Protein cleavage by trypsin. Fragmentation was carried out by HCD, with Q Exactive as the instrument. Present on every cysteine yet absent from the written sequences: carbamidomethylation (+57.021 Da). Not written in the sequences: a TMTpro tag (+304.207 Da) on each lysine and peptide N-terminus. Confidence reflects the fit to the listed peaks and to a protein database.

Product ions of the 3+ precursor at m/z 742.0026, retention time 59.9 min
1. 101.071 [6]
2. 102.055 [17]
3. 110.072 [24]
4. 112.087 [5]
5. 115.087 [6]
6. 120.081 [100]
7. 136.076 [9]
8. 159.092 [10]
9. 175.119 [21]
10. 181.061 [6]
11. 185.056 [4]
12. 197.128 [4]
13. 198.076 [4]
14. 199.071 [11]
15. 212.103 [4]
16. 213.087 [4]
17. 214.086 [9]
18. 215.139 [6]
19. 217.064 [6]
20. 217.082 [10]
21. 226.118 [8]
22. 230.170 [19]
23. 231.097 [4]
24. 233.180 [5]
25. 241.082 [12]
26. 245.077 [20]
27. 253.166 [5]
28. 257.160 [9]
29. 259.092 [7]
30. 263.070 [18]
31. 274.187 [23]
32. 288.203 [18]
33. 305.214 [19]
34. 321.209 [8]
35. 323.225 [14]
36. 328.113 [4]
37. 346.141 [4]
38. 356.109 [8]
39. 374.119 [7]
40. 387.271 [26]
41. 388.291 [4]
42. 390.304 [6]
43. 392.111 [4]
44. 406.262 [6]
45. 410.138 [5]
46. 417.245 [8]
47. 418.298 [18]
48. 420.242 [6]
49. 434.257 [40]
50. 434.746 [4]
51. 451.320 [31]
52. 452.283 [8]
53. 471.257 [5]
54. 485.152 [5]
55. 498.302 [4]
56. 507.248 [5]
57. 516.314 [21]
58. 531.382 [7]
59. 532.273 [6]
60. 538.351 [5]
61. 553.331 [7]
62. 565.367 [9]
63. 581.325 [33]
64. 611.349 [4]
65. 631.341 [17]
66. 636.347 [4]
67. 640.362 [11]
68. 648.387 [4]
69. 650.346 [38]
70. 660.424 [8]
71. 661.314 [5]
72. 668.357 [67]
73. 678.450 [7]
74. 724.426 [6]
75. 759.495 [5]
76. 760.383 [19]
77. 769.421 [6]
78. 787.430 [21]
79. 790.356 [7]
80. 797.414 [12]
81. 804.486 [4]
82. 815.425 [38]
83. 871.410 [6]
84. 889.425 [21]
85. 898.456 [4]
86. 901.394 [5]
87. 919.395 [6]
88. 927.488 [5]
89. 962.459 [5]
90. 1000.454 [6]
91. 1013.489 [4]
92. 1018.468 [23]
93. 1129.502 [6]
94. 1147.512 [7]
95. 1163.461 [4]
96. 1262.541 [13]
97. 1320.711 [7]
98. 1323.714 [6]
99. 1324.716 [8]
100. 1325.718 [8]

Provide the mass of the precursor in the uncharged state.
(m/z − 1.00728) × 3 = 2222.986 Da.

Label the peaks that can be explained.
y2+ 274.187; y3+ 387.271; y4+ 516.314; y5+ 631.341; y6+ 760.383; y7+ 889.425; y8+ 1018.468; y9+ 1147.512; y10+ 1262.541; b1+ 434.257; b2+ 581.325; b3+ 668.357; b4+ 815.425; b5+ 962.459; y2-NH3+ 257.160; y4-H2O+ 498.302; y7-H2O+ 871.410; y8-H2O+ 1000.454; y9-H2O+ 1129.502; b3-H2O+ 650.346; b4-H2O+ 797.414; b5-CH4SO+ 898.456; b6-CH4SO+ 1013.489; a1+ 406.262; a2+ 553.331; a3+ 640.362; a4+ 787.430; internal DE-CO 217.082; internal EE-CO 231.097; internal EE-H2O 241.082; internal DE 245.077; internal EE 259.092; internal M[Oxidation]D 263.070; internal DEE-H2O 356.109; internal DEE 374.119; internal M[Oxidation]DE 392.111; internal FM[Oxidation]D 410.138; imm(E) 102.055; imm(R-NH3) 112.087; imm(F) 120.081; cleaved tag 305.214

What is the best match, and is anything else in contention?
EFSFM[Oxidation]DEEEEDEIRV
ID confidence: 99%
Competing matches: none